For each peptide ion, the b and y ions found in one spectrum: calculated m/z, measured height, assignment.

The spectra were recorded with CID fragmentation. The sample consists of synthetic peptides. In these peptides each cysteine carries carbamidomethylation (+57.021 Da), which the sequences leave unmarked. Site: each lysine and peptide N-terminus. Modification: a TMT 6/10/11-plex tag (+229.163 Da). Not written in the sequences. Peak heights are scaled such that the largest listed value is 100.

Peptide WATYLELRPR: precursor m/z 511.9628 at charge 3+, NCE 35
175.119 12 y1
271.182 100 y4^2+
272.172 22 y2
335.703 2 y5^2+
392.245 6 y6^2+
416.250 5 b1
428.273 5 y3
473.777 5 y7^2+
487.287 10 b2
524.301 18 y8^2+
541.357 11 y4
559.819 15 y9^2+
588.334 24 b3
631.858 3 b8^2+
670.399 8 y5
680.385 19 b9^2+
751.398 28 b4
783.484 3 y6
864.482 12 b5
993.524 25 b6
1106.608 1 b7

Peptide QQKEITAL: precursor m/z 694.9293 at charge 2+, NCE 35
358.229 6 b1
486.287 7 b2
486.798 79 b4^2+
543.340 72 b5^2+
593.863 100 b6^2+
629.382 56 b7^2+
843.545 2 b3
903.571 6 y6
972.588 3 b4
1031.630 8 y7
1085.672 3 b5

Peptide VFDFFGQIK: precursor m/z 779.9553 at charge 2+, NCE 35
329.239 9 b1
376.276 11 y1
476.307 8 b2
489.360 6 y2
591.334 98 b3
615.840 1 y8^2+
617.418 2 y3
674.440 9 y4
738.402 6 b4
821.508 9 y5
885.471 6 b5
942.492 1 b6
968.577 100 y6
1070.551 3 b7
1083.604 12 y7
1183.635 9 b8
1230.672 11 y8

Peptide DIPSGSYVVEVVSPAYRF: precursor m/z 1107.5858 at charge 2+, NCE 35
345.197 34 b1
458.281 31 b2
485.251 1 y3
555.334 2 b3
556.288 1 y4
642.366 4 b4
653.341 16 y5
699.387 3 b5
740.373 26 y6
758.396 3 y13^2+
786.419 8 b6
839.441 17 y7
935.491 2 y17^2+
938.509 30 y8
949.483 16 b7
1025.046 11 b17^2+
1048.551 21 b8
1067.552 20 y9
1147.620 16 b9
1166.620 22 y10
1265.689 12 y11
1276.662 26 b10
1375.731 17 b11
1428.752 10 y12
1474.799 19 b12
1515.784 6 y13
1561.831 10 b13
1572.806 8 y14
1659.838 7 y15
1756.891 100 y16
1869.974 17 y17

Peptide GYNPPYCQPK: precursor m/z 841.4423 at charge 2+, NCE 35
287.192 4 b1
376.276 5 y1
450.255 12 b2
473.328 35 y2
511.271 1 y6^2+
559.797 24 y7^2+
564.298 66 b3
601.387 3 y3
616.818 2 y8^2+
661.351 11 b4
761.418 11 y4
921.467 8 b6
924.481 6 y5
1021.534 23 y6
1081.497 9 b7
1118.587 100 y7
1209.556 25 b8
1232.630 12 y8
1395.693 3 y9

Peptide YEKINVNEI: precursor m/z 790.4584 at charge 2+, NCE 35
393.234 5 b1
496.813 9 b4^2+
522.276 11 b2
553.834 49 b5^2+
588.299 2 y5
603.368 44 b6^2+
660.390 95 b7^2+
701.383 2 y6
724.911 100 b8^2+
879.534 8 b3
992.618 8 b4
1058.641 10 y7
1106.661 7 b5
1187.683 6 y8
1205.729 7 b6
1319.772 1 b7

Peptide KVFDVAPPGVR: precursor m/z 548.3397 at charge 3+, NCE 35
175.119 3 y1
263.161 2 y5^2+
294.218 6 b1^2+
343.752 10 b2^2+
417.286 10 b3^2+
428.262 3 y4
474.800 100 b4^2+
524.334 25 b5^2+
525.314 20 y5
528.795 3 y10^2+
559.852 35 b6^2+
587.428 2 b1
596.352 9 y6
608.379 6 b7^2+
685.416 17 b9^2+
686.497 3 b2
695.420 37 y7
734.950 12 b10^2+
810.447 6 y8
957.515 4 y9
1047.660 1 b5
1056.584 2 y10
1118.697 7 b6

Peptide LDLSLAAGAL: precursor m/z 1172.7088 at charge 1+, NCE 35
343.254 1 b1
458.281 21 b2
571.365 12 b3
658.397 24 b4
771.481 40 b5
842.518 82 b6
913.556 86 b7
970.577 52 b8
1041.614 100 b9

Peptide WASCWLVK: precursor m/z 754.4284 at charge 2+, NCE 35
376.276 88 y1
387.757 20 y4^2+
416.250 54 b1
467.773 4 y5^2+
475.344 56 y2
487.287 43 b2
546.807 8 y7^2+
574.319 31 b3
588.428 48 y3
734.349 36 b4
774.508 43 y4
920.429 47 b5
934.538 35 y5
1021.570 76 y6
1033.513 76 b6
1092.607 100 y7
1132.581 73 b7

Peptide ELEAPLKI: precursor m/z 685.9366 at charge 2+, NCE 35
350.252 1 y4^2+
472.297 35 b2
489.360 18 y2
601.339 59 b3
602.444 27 y3
620.389 100 b7^2+
699.497 65 y4
769.429 5 b5
770.534 50 y5
882.513 13 b6
899.576 33 y6
1012.660 1 y7

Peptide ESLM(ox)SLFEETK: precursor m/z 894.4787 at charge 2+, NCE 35
359.213 50 b1
376.276 51 y1
446.245 47 b2
477.323 94 y2
541.800 14 y7^2+
559.329 68 b3
606.366 100 y3
615.318 2 y8^2+
706.364 29 b4
735.409 78 y4
793.396 24 b5
882.477 54 y5
906.480 36 b6
995.561 51 y6
1053.549 30 b7
1082.593 100 y7
1182.591 41 b8
1229.629 27 y8
1311.634 43 b9
1342.713 10 y9
1412.682 18 b10
1429.745 30 y10

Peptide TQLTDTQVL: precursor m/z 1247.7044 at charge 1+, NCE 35
459.276 8 b2
572.361 11 b3
673.408 10 b4
788.435 77 b5
789.435 2 y7
889.483 19 b6
1017.541 76 b7
1116.610 100 b8